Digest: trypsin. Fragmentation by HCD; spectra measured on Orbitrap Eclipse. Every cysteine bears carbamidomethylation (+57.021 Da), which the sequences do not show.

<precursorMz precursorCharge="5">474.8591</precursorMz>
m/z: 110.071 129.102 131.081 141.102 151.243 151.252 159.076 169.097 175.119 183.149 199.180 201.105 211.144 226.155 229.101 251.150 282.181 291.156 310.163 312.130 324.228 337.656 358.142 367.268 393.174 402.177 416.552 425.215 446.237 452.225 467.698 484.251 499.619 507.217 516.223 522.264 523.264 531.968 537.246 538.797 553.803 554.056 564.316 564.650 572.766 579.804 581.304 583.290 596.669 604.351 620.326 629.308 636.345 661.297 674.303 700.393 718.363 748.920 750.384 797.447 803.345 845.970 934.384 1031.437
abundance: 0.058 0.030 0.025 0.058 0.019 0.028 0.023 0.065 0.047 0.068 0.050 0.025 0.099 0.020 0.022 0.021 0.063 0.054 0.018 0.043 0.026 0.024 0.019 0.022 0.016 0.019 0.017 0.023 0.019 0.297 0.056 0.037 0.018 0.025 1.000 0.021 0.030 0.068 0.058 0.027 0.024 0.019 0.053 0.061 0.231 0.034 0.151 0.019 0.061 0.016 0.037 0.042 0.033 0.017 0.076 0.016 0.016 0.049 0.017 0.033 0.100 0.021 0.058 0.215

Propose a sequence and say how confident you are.
GTSSHLPPPPKLLAQQHPPPDR
Est. probability: 99%
Close rivals: none

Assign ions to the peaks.
y1 175.119 | y4 484.251 | y5 581.304 | y5++ 291.156 | y6 718.363 | y9++ 523.264 | y10++ 579.804 | y11++ 636.345 | y12++ 700.393 | y13++ 748.920 | y13+++ 499.619 | y14++ 797.447 | y14+++ 531.968 | y15++ 845.970 | y15+++ 564.316 | y16+++ 596.669 | b2 159.076 | a2 131.081 | internal-SSH 312.130 | internal-SSHL 425.215 | Imm-H 110.071 | y15+++ 13C 564.650

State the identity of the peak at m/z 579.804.
The ion observed at m/z 579.804 is y10++. It represents the last 10 residues (LAQQHPPPDR), charge 2+.

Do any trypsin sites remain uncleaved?
Count: 1. Location: after K11.